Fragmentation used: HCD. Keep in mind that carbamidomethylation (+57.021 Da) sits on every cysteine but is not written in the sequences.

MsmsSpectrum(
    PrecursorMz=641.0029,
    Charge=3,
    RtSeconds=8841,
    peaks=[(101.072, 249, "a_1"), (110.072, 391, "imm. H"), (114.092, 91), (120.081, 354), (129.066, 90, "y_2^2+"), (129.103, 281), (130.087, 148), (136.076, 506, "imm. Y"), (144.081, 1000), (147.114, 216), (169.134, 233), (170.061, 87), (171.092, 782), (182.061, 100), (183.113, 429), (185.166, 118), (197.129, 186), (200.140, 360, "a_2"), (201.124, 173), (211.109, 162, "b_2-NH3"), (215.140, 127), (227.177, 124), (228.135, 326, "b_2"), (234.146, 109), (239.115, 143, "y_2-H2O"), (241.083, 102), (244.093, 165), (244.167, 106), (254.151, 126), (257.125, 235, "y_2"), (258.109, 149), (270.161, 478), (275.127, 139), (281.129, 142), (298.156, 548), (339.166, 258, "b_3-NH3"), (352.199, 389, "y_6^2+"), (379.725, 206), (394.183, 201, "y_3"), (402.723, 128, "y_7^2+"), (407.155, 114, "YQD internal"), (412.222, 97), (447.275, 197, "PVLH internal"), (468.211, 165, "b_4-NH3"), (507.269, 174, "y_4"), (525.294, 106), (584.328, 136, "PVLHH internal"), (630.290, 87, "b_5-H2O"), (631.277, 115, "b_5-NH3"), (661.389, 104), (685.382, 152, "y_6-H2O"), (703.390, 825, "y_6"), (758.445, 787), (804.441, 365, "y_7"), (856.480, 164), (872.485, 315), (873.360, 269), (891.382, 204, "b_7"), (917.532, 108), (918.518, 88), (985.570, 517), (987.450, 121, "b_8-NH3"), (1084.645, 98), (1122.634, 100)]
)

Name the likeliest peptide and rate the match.
QVQEYQDLLTPVLHHT - 99%

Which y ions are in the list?
y2, y3, y4, y6 and y7.

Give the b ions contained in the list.
b2 and b7.